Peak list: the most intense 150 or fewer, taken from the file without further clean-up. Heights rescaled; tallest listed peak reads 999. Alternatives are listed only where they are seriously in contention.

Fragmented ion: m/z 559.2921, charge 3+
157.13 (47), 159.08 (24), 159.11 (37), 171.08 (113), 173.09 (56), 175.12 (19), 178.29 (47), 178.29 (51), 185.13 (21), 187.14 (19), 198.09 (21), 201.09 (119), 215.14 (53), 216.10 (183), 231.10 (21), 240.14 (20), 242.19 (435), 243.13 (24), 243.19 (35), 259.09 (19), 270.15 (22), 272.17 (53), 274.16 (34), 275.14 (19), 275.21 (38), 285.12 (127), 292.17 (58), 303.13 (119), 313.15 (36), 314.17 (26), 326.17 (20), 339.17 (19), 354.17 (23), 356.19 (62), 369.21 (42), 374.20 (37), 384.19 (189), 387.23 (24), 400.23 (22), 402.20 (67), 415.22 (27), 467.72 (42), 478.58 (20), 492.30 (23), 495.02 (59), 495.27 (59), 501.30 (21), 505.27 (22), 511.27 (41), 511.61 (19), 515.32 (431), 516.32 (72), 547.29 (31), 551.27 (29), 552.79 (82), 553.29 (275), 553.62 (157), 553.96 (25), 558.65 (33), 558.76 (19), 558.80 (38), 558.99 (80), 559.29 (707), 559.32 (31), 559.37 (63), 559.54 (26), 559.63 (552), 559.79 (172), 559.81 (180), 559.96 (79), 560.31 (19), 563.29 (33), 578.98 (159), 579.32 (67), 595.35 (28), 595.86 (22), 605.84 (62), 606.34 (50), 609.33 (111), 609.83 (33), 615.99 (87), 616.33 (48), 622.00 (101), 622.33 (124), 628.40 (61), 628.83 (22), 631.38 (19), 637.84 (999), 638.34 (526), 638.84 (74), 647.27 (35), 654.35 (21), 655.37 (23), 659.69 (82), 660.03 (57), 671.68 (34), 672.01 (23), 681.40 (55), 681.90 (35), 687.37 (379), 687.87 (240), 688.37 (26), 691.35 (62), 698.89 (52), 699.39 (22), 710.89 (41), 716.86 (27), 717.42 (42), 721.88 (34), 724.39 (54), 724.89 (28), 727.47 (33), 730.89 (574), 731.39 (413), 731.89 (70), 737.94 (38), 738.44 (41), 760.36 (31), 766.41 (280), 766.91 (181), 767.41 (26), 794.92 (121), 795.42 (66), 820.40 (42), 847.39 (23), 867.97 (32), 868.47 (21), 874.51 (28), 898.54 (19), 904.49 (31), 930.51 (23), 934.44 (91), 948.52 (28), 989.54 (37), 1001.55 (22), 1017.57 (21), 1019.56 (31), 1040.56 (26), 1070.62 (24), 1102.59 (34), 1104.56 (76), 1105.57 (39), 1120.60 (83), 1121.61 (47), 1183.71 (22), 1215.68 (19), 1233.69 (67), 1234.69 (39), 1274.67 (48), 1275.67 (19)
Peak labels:
y2 +KK 275.21
y4 +PE(+14.02) 515.32
y5 +I 628.40
y6 +V 727.47
y7 +M(+15.99) 874.51
y8 +D 989.54
y8(2+) 495.27
y9 +D 1104.56
y9(2+) 552.79
y10(2+) +I 609.33
y11 +G 1274.67
y11(2+) 637.84
y12(2+) +V 687.37
y13(2+) +S 730.89
y14(2+) +A 766.41
y14(3+) 511.27
y15(2+) +G 794.92
b3 +SGA 216.10
b4 +S 303.13
b5 +V 402.20
y9-CH4SO 1040.56
y11-CH4SO(2+) 605.84
y11-H2O(2+) 628.83
y12-CH4SO(2+) 655.37
y13-CH4SO(2+) 698.89
y13-H2O(2+) 721.88
b3-H2O 198.09
b4-H2O 285.12
b5-H2O 384.19
a4 275.14
a5 374.20
precursor-H2O(3+) 553.29
precursor(3+) 559.29
int AS 159.08
int PE(+14.02)K 369.21
y14(3+) M+1 511.61
y4 M+1 516.32
precursor-H2O(3+) M+1 553.62
precursor-H2O(3+) M+2 553.96
y11-CH4SO(2+) M+1 606.34
y10(2+) M+1 609.83
y11(2+) M+1 638.34
y11(2+) M+2 638.84
y12(2+) M+1 687.87
y12(2+) M+2 688.37
y13-CH4SO(2+) M+1 699.39
y13(2+) M+1 731.39
y13(2+) M+2 731.89
y14(2+) M+1 766.91
y14(2+) M+2 767.41
y15(2+) M+1 795.42
y9 M+1 1105.57
y11 M+1 1275.67
Best candidate: SGASVGIDDM(+15.99)VIPE(+14.02)KK
Conf.: highly likely, 85%
Modified residues: oxidation on M10 and methylation on E14; Formula: C71H122N18O26S; Cleavages seen: 13 of 15; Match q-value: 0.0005; Source protein: DNA-directed RNA polymerase subunit beta' (rpoC, P0A8T8); Location: 635-650; Protein's organism: Escherichia coli; Order not fixed by the main ion series: P13-E14

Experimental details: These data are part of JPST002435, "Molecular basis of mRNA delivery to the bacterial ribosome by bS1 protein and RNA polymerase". The origin of the sample is Escherichia coli. The sample: fraction: peptide SEC fraction 9. Proteins were cut into peptides with trypsin. Tandem mass spectra were obtained on Orbitrap Fusion Lumos by means of HCD fragmentation.